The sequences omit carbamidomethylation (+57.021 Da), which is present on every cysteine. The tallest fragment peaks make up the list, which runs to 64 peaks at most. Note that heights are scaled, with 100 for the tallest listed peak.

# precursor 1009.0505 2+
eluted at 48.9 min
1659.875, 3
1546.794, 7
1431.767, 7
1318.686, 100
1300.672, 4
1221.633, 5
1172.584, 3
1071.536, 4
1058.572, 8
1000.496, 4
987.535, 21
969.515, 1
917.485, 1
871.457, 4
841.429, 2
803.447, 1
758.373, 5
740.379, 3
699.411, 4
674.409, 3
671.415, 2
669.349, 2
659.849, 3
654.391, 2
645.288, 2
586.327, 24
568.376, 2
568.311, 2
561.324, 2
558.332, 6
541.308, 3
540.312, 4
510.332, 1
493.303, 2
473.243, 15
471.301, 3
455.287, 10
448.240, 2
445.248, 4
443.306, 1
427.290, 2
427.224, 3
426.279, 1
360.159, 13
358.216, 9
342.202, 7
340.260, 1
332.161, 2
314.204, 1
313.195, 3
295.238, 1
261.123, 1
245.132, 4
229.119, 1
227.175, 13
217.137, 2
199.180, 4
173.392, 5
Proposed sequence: ILMLDIPYAPSELIEATK, secure, 99%
Chemical formula: C93H153N19O28S
Calculated monoisotopic mass: 2016.0853 Da
Precursor error: +0.6 ppm
Cleavages seen: 12 of 17
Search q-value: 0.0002
From protein: Branched-chain-amino-acid aminotransferase (ilvE2, A0A0D8FYL4)
Protein positions: 67-84
Measured neutral mass: 2016.086 Da
Stretches of unproven order: P10-S11, E15-K18
Ions assigned: y12 at 1318.686; b5 at 586.327; y9 at 987.535; internal LMLD at 473.243; internal MLD at 360.159; b2 at 227.175; b3 at 358.216; y10 at 1058.572; y14 at 1546.794; internal LDI at 342.202; y13 at 1431.767; a5 at 558.332; y11 at 1221.633; y12-H2O at 1300.672; a2 at 199.180; internal LM at 245.132; b6 at 699.411; internal IPYA at 445.248; y12++ at 659.849; y15 at 1659.875; y6 at 674.409; b4 at 471.301; y5 at 561.324; internal LM-CO at 217.137; a6 at 671.415; b5-H2O at 568.311; internal PYA at 332.161; y4 at 448.240; internal PSELIE at 669.349; internal PYAPSE at 645.288; internal LD at 229.119; a4 at 443.306; internal PY at 261.123; y7 at 803.447; y9-H2O at 969.515

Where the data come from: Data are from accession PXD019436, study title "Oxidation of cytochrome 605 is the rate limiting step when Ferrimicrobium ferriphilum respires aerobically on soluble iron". Organism(s): Ferrimicrobium acidiphilum DSM 19497. The sample: run type: fraction series; strain: DSM 19497; material: cells; fraction: basic reverse phase fraction 03. The enzyme used for digestion was trypsin. Recorded with HCD fragmentation (instrument: Orbitrap Fusion).